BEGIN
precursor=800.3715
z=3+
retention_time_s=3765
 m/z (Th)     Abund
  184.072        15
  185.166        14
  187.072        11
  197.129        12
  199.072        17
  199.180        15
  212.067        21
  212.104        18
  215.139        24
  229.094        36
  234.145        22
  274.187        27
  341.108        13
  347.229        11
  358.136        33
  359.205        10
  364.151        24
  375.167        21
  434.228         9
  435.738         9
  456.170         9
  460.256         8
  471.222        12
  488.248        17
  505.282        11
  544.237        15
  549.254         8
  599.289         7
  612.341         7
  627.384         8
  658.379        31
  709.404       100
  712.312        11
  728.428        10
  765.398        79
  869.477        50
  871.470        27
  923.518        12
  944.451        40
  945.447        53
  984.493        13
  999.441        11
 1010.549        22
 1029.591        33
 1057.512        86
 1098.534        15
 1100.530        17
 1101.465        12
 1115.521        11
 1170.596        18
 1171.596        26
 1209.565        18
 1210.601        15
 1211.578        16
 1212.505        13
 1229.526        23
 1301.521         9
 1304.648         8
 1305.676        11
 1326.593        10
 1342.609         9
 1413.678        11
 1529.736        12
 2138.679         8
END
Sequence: NNEITNHYDQIYEPYNIMK
Estimated probability: 99%
Lower-ranked matches: none close
PTMs: none
Precursor error: +1.1 ppm
Backbone bonds with an ion: 9 of 18
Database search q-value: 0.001
Protein's organism: Plasmodium falciparum
Stretches of unproven order: T5-Y8, Y12-E13, P14-Y15, N16-K19
Fragment matches: y4 (505.282) | y6 (765.398) | y8 (1057.512) | y9 (1170.596) | y11 (1413.678) | b2 (229.094) | b3 (358.136) | b4 (471.222) | b9 (1101.465) | b10 (1229.526) | b11 (1342.609) | b2-NH3 (212.067) | b3-NH3 (341.108) | b10-NH3 (1212.505) | int. PYN (375.167)

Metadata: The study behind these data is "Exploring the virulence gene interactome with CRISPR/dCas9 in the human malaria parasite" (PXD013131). In terms of species, the sample is from Plasmodium falciparum 3D7. The sample: strain: 3D7. The digestion used trypsin. For these measurements the instrument was Q Exactive HF-X and fragmentation was done by HCD.